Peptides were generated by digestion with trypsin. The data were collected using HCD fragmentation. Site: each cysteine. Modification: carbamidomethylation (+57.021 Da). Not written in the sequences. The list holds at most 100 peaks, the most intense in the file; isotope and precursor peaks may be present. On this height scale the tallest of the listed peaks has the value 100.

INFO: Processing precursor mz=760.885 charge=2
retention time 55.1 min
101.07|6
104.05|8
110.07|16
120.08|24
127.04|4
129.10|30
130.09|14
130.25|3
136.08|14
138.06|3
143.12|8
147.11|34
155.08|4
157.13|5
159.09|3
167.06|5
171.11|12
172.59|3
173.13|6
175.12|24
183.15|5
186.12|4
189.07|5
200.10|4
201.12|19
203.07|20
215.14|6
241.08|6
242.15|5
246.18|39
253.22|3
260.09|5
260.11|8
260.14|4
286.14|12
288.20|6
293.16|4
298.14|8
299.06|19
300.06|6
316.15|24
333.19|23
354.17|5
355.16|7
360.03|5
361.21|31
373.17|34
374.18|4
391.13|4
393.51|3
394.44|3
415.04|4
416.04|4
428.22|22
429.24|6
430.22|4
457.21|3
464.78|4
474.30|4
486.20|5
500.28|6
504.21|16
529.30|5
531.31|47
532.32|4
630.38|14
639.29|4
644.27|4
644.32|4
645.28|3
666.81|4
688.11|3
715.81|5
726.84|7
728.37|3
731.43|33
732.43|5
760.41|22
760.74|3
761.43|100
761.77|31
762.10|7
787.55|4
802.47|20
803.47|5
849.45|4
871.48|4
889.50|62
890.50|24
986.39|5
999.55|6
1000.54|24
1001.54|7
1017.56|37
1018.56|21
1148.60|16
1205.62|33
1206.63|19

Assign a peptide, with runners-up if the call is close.
SDLGMQSATVGIDVK, probability 99%

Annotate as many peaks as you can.
| m/z | ion |
|---|---|
| 147.11 | y1 |
| 246.18 | y2 |
| 361.21 | y3 |
| 474.30 | y4 |
| 531.31 | y5 |
| 630.38 | y6 |
| 731.43 | y7 |
| 802.47 | y8 |
| 889.50 | y9 |
| 1017.56 | y10 |
| 1148.60 | y11 |
| 1205.62 | y12 |
| 203.07 | b2 |
| 316.15 | b3 |
| 373.17 | b4 |
| 504.21 | b5 |
| 129.10 | y1-H2O |
| 130.09 | y1-NH3 |
| 871.48 | y9-H2O |
| 999.55 | y10-H2O |
| 1000.54 | y10-NH3 |
| 500.28 | y10-H2O++ |
| 298.14 | b3-H2O |
| 355.16 | b4-H2O |
| 486.20 | b5-H2O |
| 143.12 | LG-CO internal |
| 171.11 | LG internal |
| 173.13 | TV-CO internal |
| 189.07 | GM internal |
| 201.12 | TV internal |
| 260.11 | MQ internal |
| 286.14 | DLG internal |
| 430.22 | LGMQ internal |
| 101.07 | imm Q |
| 104.05 | imm M |
| 374.18 | b4 iso1 |
| 532.32 | y5 iso1 |
| 732.43 | y7 iso1 |
| 803.47 | y8 iso1 |
| 890.50 | y9 iso1 |
| 1001.54 | y10-NH3 iso1 |
| 1018.56 | y10 iso1 |
| 1206.63 | y12 iso1 |

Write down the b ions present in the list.
b2, b3, b4 and b5.

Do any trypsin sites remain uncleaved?
No.